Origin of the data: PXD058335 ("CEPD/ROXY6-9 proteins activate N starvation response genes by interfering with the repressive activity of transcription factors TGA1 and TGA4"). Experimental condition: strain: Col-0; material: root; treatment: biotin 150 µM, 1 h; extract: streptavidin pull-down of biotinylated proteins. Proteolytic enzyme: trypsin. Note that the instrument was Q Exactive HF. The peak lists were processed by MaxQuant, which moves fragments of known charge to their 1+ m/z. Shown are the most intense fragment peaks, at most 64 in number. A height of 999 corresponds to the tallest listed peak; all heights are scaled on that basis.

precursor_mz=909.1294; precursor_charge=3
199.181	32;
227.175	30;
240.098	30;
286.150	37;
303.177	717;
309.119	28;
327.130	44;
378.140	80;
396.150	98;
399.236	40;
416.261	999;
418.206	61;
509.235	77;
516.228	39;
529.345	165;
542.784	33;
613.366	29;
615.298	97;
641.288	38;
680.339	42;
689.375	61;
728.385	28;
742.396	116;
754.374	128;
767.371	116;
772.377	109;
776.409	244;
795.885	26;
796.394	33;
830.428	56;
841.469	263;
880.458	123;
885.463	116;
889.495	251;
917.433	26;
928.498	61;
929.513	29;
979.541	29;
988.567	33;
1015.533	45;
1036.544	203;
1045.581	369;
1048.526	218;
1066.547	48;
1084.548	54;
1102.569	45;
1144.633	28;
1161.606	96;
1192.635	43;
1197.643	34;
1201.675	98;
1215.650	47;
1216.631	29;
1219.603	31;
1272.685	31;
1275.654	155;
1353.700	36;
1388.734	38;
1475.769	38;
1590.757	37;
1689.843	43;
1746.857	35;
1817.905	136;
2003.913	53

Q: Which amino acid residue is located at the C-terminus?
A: The residue is arginine (R).

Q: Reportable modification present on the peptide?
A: Yes, report carbamidomethylation on C12 and trioxidation on C21.

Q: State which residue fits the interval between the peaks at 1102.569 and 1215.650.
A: They sit 113.081 apart, and that matches leucine or isoleucine (L/I) (residue mass 113.084).

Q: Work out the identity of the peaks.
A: 199.181 [a2]; 227.175 [b2]; 286.150 [y2-NH3]; 303.177 [y2]; 399.236 [y3-NH3]; 416.261 [y3]; 516.228 [internal KEEE]; 529.345 [y4]; 542.784 [b10-H2O++]; 680.339 [y5]; 742.396 [b6]; 767.371 [y6]; 795.885 [b15++]; 796.394 [b15++ 13C]; 841.469 [b7]; 880.458 [y7]; 928.498 [b8]; 1015.533 [b9]; 1036.544 [y9]; 1084.548 [b10-H2O]; 1102.569 [b10]; 1192.635 [y11]; 1197.643 [b11-H2O]; 1215.650 [b11]; 1590.757 [b15]; 1689.843 [b16]; 1746.857 [b17]

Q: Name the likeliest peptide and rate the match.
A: ILKEEEVSSSLC[Carbamidomethyl]SAGVGVISC[Trioxidation]IIQR
Certainty: 0.90